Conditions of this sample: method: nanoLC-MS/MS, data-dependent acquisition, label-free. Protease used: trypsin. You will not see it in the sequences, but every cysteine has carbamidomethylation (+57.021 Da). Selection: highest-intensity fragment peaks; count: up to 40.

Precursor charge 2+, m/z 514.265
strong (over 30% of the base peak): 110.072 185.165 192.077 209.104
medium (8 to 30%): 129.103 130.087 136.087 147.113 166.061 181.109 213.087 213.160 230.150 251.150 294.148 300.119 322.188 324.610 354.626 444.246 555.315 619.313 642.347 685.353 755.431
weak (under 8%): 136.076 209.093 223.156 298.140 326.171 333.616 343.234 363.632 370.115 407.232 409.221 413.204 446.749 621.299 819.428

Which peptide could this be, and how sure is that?
- AHLSPDLM[Oxidation]K [99%]

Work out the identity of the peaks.
y1 = 147.113; y2 = 294.148; y3 = 407.232; y5 = 619.313; y7 = 819.428; b2 = 209.104; b3 = 322.188; b4 = 409.221; b6 = 621.299; y1-H2O = 129.103; y1-NH3 = 130.087; y2-CH4SO = 230.150; y3-CH4SO = 343.234; y5-CH4SO = 555.315; y6-CH4SO = 642.347; y7-CH4SO = 755.431; a2 = 181.109; internal PD = 213.087; internal HL-CO = 223.156; internal HL = 251.150; internal SPD = 300.119; internal PDL = 326.171; internal LSPD = 413.204; immonium H = 110.072

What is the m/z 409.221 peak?
mz=409.221; ion=b4; description=the first 4 residues (AHLS), charge 1+